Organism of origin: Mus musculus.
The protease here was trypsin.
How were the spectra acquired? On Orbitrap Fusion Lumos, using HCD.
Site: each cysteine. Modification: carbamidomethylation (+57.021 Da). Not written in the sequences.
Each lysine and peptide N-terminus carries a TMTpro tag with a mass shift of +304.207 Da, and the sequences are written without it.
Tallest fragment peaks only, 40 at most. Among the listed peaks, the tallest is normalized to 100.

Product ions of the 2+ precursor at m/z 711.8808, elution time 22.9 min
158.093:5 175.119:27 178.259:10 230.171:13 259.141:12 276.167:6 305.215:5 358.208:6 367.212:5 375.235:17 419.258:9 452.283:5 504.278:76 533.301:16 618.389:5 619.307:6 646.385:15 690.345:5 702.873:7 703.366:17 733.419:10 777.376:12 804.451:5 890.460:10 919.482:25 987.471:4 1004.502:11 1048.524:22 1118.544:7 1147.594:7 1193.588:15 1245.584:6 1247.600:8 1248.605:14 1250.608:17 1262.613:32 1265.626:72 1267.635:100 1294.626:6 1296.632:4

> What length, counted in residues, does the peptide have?
Length: 10 residues.

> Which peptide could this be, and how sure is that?
NNLSADEVTR (99%)

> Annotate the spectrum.
175.119 (y1), 276.167 (y2), 375.235 (y3), 504.278 (y4), 619.307 (y5), 690.345 (y6), 777.376 (y7), 890.460 (y8), 1004.502 (y9), 419.258 (b1), 533.301 (b2), 646.385 (b3), 733.419 (b4), 804.451 (b5), 919.482 (b6), 1048.524 (b7), 1147.594 (b8), 158.093 (y1-NH3), 259.141 (y2-NH3), 358.208 (y3-NH3), 987.471 (y9-NH3), 618.389 (a3), 702.873 (parent-H2O²⁺), 703.366 (parent-NH3²⁺), 305.215 (cleaved tag)

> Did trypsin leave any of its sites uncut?
No missed cleavages.

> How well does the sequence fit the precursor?
Expected m/z 711.8790; deviation +2.5 ppm.

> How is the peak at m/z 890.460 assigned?
m/z: 890.460 | Ion: y8 | Description: the last 8 residues (LSADEVTR), charge 1+